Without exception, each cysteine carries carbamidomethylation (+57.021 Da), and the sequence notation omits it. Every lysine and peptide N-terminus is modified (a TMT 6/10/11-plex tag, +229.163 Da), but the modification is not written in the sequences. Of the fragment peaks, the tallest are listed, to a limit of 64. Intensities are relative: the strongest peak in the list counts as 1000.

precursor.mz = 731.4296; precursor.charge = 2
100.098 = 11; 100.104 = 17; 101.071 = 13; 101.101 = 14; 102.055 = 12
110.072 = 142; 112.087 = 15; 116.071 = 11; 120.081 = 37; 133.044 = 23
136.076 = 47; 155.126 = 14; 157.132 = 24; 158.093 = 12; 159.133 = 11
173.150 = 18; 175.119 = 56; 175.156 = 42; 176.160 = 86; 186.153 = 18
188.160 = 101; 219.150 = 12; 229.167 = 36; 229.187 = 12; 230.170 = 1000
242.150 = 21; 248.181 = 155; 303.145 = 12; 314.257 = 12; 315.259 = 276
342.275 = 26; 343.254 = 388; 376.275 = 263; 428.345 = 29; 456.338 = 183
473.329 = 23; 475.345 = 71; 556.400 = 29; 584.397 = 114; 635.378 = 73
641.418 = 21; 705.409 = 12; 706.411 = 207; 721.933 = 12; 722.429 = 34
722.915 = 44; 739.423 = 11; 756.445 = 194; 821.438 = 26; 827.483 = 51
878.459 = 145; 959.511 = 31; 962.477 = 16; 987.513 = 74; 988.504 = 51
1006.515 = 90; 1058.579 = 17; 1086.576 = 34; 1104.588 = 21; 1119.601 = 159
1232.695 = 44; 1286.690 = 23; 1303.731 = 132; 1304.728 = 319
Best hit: ILQGDACVK
Confidence in the match: 99%
Elemental formula: C58[13C]8H114N14[15N]2O18S | Theoretical neutral mass: 1460.8427 Da | Specificity: one end was not made by the enzyme | Order taken from the database: none
Interpreted peaks: 101.071: Q immonium | 133.044: C(cam) immonium | 230.170: tag ion | 242.150: int. LQ | 315.259: a1 | 343.254: b1 | 376.275: y1 | 428.345: a2 | 456.338: b2 | 475.345: y2 | 556.400: a3 | 584.397: b3 | 635.378: y3 | 641.418: b4 | 706.411: y4 | 722.429: p-H2O++ | 722.915: p-NH3++ | 739.423: b5-NH3 | 756.445: b5 | 821.438: y5 | 827.483: b6 | 878.459: y6 | 959.511: a7 | 987.513: b7 | 988.504: y7-H2O | 1006.515: y7 | 1058.579: a8 | 1086.576: b8 | 1119.601: y8

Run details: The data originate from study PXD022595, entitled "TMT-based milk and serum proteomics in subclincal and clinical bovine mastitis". Sample species: Bos taurus. Experimental condition: material: serum. Digestion enzyme: trypsin. The experiment used Q Exactive as its mass spectrometer.